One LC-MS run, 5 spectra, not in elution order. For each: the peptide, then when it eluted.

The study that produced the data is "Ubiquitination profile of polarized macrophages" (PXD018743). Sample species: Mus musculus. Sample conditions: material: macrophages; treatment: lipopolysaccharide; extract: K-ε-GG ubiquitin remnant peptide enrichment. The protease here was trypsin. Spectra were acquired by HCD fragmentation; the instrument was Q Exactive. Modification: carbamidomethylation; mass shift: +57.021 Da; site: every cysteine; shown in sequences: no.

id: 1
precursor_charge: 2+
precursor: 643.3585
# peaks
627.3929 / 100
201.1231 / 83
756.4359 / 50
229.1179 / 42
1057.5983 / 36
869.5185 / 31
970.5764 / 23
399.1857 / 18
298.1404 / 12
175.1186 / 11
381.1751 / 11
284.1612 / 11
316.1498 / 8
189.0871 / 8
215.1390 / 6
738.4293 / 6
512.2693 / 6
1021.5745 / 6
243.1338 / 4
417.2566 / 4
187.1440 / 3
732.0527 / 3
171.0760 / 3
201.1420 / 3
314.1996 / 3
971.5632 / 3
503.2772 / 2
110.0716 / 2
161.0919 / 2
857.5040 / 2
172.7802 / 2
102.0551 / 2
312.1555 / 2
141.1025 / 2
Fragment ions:
175.12 → y1 +R
417.26 → y2 +K(+114.04)
627.39 → y4 +PL
756.44 → y5 +E
869.52 → y6 +L
1057.60 → y8 +ST
229.12 → b2 +DI
316.15 → b3 +S
738.43 → y5-H2O
298.14 → b3-H2O
399.19 → b4-H2O
512.27 → b5-H2O
201.12 → a2
161.09 → int ST-CO
171.08 → int ST-H2O
187.14 → int TL-CO
189.09 → int ST
215.14 → int TL
243.13 → int LE
102.06 → immonium E
Proposed sequence: DISTLEPLK(+114.04)R
Conf.: very high
RT (min): 47.3

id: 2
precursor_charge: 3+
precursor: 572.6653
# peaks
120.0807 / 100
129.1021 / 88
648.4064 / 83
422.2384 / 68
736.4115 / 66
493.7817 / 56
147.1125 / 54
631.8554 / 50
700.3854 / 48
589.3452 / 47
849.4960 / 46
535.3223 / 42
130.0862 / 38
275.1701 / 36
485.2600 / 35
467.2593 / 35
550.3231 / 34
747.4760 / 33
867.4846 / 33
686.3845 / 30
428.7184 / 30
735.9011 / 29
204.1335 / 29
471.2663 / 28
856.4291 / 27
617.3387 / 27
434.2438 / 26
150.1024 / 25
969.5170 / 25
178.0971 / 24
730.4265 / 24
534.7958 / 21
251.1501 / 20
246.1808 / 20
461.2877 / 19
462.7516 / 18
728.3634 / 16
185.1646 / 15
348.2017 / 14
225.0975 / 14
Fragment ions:
147.11 → y1 +K
204.13 → y2 +G
275.17 → y3 +A
422.24 → y4 +F
535.32 → y5 +I
648.41 → y6 +L
747.48 → y7 +V
856.43 → b7
428.72 → b7++
969.52 → b8 +L
485.26 → b8++
534.80 → b9++ +V
129.10 → y1-H2O
130.09 → y1-NH3
225.10 → int SH
251.15 → int HI
120.08 → immonium F
Proposed sequence: FKSHIDQLVLIFAGK
Conf.: very high
RT (min): 72.4

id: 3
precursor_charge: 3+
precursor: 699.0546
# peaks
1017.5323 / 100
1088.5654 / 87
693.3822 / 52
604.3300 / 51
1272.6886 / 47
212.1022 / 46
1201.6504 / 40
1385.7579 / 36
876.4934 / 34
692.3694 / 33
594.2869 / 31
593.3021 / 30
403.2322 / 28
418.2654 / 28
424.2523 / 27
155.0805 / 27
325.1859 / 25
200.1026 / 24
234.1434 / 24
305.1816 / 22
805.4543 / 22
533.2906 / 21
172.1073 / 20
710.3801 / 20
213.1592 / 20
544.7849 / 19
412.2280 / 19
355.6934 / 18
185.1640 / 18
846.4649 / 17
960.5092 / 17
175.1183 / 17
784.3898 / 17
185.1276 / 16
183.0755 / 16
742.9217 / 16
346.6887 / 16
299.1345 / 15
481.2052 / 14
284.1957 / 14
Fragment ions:
234.14 → y2 +SK
305.18 → y3 +A
418.27 → y4 +L
533.29 → y5 +D
604.33 → y6 +A
846.46 → y7 +K(+114.04)
960.51 → y8 +N
1017.53 → y9 +G
1088.57 → y10 +A
544.78 → y10++
1201.65 → y11 +L
1272.69 → y12 +A
1385.76 → y13 +I
693.38 → y13++
742.92 → y14++ +V
200.10 → b2 +QA
710.38 → b7
183.08 → b2-NH3
481.21 → b5-NH3
593.30 → b6-H2O
594.29 → b6-NH3
692.37 → b7-H2O
805.45 → b8-H2O
876.49 → b9-H2O
172.11 → a2
185.13 → int IA
185.16 → int IV-CO
212.10 → int PN
213.16 → int IV
284.20 → int VIA
299.13 → int SPN
325.19 → int PNI
424.25 → int PNIV
Proposed sequence: QASPNIVIALAGNK(+114.04)ADLASK
Conf.: very high
RT (min): 63.2

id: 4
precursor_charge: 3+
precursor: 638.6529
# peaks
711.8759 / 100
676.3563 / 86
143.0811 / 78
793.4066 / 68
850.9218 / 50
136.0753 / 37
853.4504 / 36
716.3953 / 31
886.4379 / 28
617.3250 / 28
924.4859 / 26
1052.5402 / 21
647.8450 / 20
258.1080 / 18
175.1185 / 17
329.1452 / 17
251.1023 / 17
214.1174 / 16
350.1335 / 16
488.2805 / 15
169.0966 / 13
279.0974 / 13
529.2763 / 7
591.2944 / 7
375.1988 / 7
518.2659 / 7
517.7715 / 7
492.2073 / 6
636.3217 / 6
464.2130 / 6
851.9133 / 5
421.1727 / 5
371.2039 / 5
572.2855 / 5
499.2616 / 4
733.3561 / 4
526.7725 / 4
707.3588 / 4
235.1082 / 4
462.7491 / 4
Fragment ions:
175.12 → y1 +R
375.20 → y3 +AE
488.28 → y4 +L
617.33 → y5 +E
716.40 → y6 +V
853.45 → y7 +H
924.49 → y8 +A
462.75 → y8++
1052.54 → y9 +Q
526.77 → y9++
647.85 → y10++ +K(+114.04)
676.36 → y11++ +G
711.88 → y12++ +A
793.41 → y13++ +Y
850.92 → y14++ +D
886.44 → y15++ +A
591.29 → y15+++
143.08 → b2 +AA
214.12 → b3 +A
329.15 → b4 +D
492.21 → b5 +Y
517.77 → y9-H2O++
518.27 → y9-NH3++
464.21 → a5
235.11 → int YA
251.10 → int DY-CO
258.11 → int AAD
279.10 → int DY
350.13 → int ADY
371.20 → int K(+114.04)Q
421.17 → int AADY
499.26 → int AGK(+114.04)Q
136.08 → immonium Y
Proposed sequence: AAADYAGK(+114.04)QAHVELAER
Conf.: very high
RT (min): 36.1

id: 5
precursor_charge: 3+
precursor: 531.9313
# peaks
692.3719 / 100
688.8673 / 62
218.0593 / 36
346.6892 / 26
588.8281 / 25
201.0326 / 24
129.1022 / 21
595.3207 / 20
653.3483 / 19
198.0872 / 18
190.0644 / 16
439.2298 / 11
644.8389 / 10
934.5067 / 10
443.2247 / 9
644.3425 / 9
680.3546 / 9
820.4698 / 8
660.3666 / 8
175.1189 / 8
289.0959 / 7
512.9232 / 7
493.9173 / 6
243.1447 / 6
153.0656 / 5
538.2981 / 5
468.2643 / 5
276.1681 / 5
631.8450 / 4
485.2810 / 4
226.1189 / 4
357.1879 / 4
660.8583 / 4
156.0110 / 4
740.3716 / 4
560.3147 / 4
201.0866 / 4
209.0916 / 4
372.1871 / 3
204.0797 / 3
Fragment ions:
175.12 → y1 +R
276.17 → y2 +T
439.23 → y3 +Y
538.30 → y4 +V
595.32 → y5 +G
692.37 → y6 +P
346.69 → y6++
820.47 → y7 +K
934.51 → y8 +N
588.83 → y9++ +K(+114.04)
653.35 → y10++ +E
688.87 → y11++ +A
512.92 → y12+++ +C
218.06 → b2 +GC
289.10 → b3 +A
644.34 → y10-H2O++
644.84 → y10-NH3++
680.35 → y11-NH3++
190.06 → a2
201.09 → int AE
243.14 → int NK
357.19 → int K(+114.04)N
372.19 → int EK(+114.04)
443.22 → int AEK(+114.04)
485.28 → int K(+114.04)NK
Proposed sequence: GCAEK(+114.04)NKPGVYTR
Conf.: high
RT (min): 19.9